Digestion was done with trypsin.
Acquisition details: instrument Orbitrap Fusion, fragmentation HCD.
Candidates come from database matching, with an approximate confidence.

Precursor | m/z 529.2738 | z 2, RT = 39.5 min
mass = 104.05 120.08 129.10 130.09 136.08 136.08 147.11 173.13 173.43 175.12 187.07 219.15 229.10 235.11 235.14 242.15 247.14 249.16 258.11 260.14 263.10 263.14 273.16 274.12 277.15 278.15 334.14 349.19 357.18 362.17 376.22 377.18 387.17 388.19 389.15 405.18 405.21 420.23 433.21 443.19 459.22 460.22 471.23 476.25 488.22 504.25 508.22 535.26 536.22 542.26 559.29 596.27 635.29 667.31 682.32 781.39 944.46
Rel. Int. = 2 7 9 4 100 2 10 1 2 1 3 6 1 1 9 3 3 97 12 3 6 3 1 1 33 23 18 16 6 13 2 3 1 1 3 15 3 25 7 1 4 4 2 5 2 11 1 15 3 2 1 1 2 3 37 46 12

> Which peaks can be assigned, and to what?
104.05 immonium M
120.08 immonium F
129.10 y1-H2O
130.09 y1-NH3
136.08 immonium Y
147.11 y1
187.07 int(DA)
219.15 int(VF-CO)
235.11 int(FD-CO)
235.14 int(YV-CO)
247.14 int(VF)
249.16 a2
258.11 int(DAA)
260.14 y2-H2O
263.10 int(FD)
263.14 int(YV)
274.12 int(AAM)
277.15 b2
278.15 y2
334.14 int(FDA)
349.19 y3
362.17 int(VFD)
376.22 b3
389.15 int(DAAM)
405.18 int(FDAA)
420.23 y4
433.21 int(VFDA)
535.26 y5
682.32 y6
781.39 y7
944.46 y8

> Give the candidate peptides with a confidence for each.
LYVFDAAMK
Confidence: 0.99

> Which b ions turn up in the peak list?
b2 and b3.

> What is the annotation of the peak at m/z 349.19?
What appears at m/z 349.19 is y3, namely the last 3 residues (AMK), charge 1+.

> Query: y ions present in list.
y1, y2, y3, y4, y5, y6, y7 and y8.